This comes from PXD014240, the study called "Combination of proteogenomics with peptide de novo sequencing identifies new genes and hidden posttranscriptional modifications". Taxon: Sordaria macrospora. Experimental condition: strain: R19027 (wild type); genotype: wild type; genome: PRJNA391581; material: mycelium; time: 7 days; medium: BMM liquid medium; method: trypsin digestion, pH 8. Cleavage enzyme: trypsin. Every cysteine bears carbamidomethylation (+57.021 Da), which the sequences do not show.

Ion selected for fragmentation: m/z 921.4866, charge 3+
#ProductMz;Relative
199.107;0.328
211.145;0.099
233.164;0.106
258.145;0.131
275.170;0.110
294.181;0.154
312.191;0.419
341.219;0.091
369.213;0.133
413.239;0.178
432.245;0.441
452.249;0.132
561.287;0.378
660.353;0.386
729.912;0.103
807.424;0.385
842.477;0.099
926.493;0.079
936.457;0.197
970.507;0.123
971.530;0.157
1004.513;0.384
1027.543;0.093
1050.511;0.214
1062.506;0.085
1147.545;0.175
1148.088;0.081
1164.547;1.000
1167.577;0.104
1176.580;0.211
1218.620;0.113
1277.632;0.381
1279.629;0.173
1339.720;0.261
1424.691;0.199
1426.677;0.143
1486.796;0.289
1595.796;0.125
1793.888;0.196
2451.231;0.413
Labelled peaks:
y4	432.245
y5 +E	561.287
y6 +V	660.353
y7 +F	807.424
y8 +E	936.457
y9 +N	1050.511
y10 +N	1164.547
y11 +I	1277.632
y12 +F	1424.691
y22	2451.231
b2 +TP	199.107
b3 +I	312.191
b4 +T	413.239
b8	842.477
y2-H2O	258.145
b3-H2O	294.181
b5-H2O	452.249
int. PI	211.145
int. PITG	369.213
Rank 1: TPITGPFKQPTGLFINNEFVEGVEK (0.99)
Mods: none; Molecular formula: C128H196N30O38; Calculated mass: 2761.4327 Da; Share of listed intensity explained: 64%; Bond coverage: 13 of 24; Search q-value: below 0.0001; Protein match: Aldehyde dehydrogenase (SMACR_08869, A0A8S8ZEQ2)